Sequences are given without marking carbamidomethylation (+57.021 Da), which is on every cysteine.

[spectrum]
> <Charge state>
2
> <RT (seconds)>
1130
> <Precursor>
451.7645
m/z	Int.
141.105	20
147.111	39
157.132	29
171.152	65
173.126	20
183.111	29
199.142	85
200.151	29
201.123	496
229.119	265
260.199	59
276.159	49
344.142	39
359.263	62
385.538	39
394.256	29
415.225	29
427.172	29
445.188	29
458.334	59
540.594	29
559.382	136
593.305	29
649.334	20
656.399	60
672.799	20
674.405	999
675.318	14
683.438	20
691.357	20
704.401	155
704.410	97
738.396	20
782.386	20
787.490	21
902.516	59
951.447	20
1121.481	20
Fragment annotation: 147.11 [y(1) +K] | 260.20 [y(2) +I] | 359.26 [y(3) +V] | 458.33 [y(4) +V] | 559.38 [y(5) +T] | 674.41 [y(6) +D] | 787.49 [y(7) +L] | 394.26 [y(7)++] | 229.12 [b(2) +DL] | 344.14 [b(3) +D] | 445.19 [b(4) +T] | 656.40 [y(6)-H2O] | 738.40 [b(7)-H2O] | 201.12 [a(2)] | 902.52 [precursor] | 199.14 [int. VV]
Rank 1: DLDTVVIK 99%
Modifications: none; Chemical formula: C40H71N9O14; Precursor mass error: +2.7 ppm; Share of listed intensity explained: 75%; Bond coverage: 7 of 7; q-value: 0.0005; Precursor neutral mass: 901.514 Da; Order not shown by the fragments: none

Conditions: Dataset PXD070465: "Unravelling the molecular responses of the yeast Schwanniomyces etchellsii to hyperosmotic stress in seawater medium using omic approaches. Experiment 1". Experimental condition: organism: Schwanniomyces etchellsii; strain: CECT 11406; material: yeast cells. Digest: trypsin. The data come from TripleTOF 6600+.